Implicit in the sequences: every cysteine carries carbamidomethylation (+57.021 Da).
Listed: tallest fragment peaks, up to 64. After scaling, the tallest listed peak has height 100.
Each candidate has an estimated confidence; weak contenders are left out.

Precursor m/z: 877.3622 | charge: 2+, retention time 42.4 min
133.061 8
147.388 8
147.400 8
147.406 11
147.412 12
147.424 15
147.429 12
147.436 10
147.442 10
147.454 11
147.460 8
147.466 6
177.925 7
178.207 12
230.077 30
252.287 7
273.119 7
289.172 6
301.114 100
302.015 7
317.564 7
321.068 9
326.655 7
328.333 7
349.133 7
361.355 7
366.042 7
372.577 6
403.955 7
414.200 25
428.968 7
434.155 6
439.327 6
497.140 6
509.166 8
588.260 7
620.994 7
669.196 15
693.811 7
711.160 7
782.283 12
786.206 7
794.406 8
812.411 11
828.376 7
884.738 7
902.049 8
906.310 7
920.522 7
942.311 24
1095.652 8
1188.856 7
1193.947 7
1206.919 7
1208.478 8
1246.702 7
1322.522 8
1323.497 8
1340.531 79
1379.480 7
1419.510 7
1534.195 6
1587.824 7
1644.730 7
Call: NDALPTSLCLCCSEN
Conf.: 99%
Next best: -
Chemical formula: C68H112N20O28S3
Calculated monoisotopic mass: 1752.7117 Da
Error: -1.1 ppm
Share of listed intensity explained: 50%
Residues whose order the peaks leave open: N1-D2, P5-L8, S13-E14
Peak identities: {"y(1)": 133.061, "y(3)": 349.133, "y(4)": 509.166, "y(5)": 669.196, "y(6)": 782.283, "y(7)": 942.311, "y(11)": 1340.531, "b(2)": 230.077, "b(3)": 301.114, "b(4)": 414.200, "b(8)": 812.411, "y(11)-H2O": 1322.522, "y(11)-NH3": 1323.497, "b(8)-H2O": 794.406, "a(3)": 273.119, "int. CC": 321.068, "int. CLC": 434.155}

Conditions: Conditions of this sample: run type: standard. Precursors were fragmented using HCD. These are synthetic peptides, not a digest.